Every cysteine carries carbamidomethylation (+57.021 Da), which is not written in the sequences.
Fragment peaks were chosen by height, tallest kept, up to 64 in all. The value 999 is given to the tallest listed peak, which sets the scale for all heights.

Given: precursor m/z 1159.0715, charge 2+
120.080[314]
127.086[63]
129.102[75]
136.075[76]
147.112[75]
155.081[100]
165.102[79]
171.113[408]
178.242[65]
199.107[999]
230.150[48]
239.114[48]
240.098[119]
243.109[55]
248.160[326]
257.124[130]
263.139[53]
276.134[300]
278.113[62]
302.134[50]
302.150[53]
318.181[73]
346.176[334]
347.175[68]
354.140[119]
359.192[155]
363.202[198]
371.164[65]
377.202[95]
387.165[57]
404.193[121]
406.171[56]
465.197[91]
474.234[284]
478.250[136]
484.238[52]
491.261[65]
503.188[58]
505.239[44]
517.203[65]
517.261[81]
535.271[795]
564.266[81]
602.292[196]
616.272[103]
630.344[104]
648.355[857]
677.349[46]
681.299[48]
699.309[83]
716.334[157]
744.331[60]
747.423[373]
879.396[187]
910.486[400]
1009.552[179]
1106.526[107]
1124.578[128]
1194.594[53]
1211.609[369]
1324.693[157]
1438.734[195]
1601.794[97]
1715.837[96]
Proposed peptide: [Delta:H(2)C(2)]-TAFQQNYNLSDVYVLGTETK
ID confidence: moderate, 80%
Other possibilities: none close
Observed mass: 2316.128 Da
Annotation: 147.112 (y(1)) | 248.160 (y(2)) | 377.202 (y(3)) | 478.250 (y(4)) | 535.271 (y(5)) | 648.355 (y(6)) | 747.423 (y(7)) | 910.486 (y(8)) | 1009.552 (y(9)) | 1124.578 (y(10)) | 1211.609 (y(11)) | 1324.693 (y(12)) | 1438.734 (y(13)) | 1601.794 (y(14)) | 1715.837 (y(15)) | 199.107 (b(2)) | 346.176 (b(3)) | 474.234 (b(4)) | 602.292 (b(5)) | 716.334 (b(6)) | 879.396 (b(7)) | 1106.526 (b(9)) | 129.102 (y(1)-H2O) | 230.150 (y(2)-H2O) | 359.192 (y(3)-H2O) | 517.261 (y(5)-H2O) | 630.344 (y(6)-H2O) | 1194.594 (y(11)-NH3) | 699.309 (b(6)-NH3) | 171.113 (a(2)) | 318.181 (a(3)) | 243.109 (internal-QN) | 257.124 (internal-QQ) | 263.139 (internal-VY) | 276.134 (internal-FQ) | 278.113 (internal-NY) | 302.134 (internal-SDV) | 371.164 (internal-QQN) | 404.193 (internal-FQQ) | 406.171 (internal-QNY) | 465.197 (internal-SDVY) | 505.239 (internal-NYNL) | 120.080 (F immonium) | 136.075 (Y immonium)

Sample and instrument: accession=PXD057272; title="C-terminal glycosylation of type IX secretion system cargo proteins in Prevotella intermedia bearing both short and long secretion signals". The material is from Prevotella intermedia ATCC 25611 = DSM 20706. Sample conditions: strain: ATCC 25611; medium: brain-heart infusion and tryptic soy broth with hemin, vitamin K and cysteine; time: 24 h growth. Cleavage enzyme: trypsin. MS instrument: Orbitrap Fusion Lumos.